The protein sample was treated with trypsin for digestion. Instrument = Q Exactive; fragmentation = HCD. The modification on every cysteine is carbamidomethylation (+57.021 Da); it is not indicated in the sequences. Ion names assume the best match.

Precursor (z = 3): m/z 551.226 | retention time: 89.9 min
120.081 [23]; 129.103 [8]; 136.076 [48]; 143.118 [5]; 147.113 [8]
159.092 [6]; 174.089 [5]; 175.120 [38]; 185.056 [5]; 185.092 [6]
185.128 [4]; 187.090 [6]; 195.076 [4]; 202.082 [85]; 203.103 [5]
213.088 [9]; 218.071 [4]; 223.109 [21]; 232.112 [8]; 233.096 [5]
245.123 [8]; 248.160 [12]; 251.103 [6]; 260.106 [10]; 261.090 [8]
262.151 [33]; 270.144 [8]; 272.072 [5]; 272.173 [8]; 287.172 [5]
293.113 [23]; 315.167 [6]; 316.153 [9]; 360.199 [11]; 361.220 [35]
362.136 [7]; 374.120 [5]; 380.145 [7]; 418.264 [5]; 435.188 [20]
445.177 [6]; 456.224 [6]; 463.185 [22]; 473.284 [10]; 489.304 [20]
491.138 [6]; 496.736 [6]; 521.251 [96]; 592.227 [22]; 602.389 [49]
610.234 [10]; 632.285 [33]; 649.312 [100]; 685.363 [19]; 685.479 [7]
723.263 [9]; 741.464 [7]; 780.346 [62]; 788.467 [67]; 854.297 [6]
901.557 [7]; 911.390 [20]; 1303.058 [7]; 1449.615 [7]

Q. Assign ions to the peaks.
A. 136.076 = immonium Y | 175.120 = y1 | 203.103 = a2 | 213.088 = b2-H2O | 223.109 = internal-SY-CO | 232.112 = internal-MQ-CO | 233.096 = internal-EM-CO | 245.123 = y2-NH3 | 251.103 = internal-SY | 260.106 = internal-MQ | 261.090 = internal-EM | 262.151 = y2 | 293.113 = internal-YE | 316.153 = y5-H2O 2+ | 361.220 = y3 | 362.136 = internal-SYE-H2O | 380.145 = internal-SYE | 463.185 = b4-H2O | 521.251 = y4 | 592.227 = b5-H2O | 610.234 = b5 | 632.285 = y5-NH3 | 649.312 = y5 | 723.263 = b6-H2O | 780.346 = y6 | 854.297 = b7-H2O | 911.390 = y7

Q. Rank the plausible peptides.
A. {"ETSYEMMMQCVSR": "99%"}

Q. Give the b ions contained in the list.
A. b5.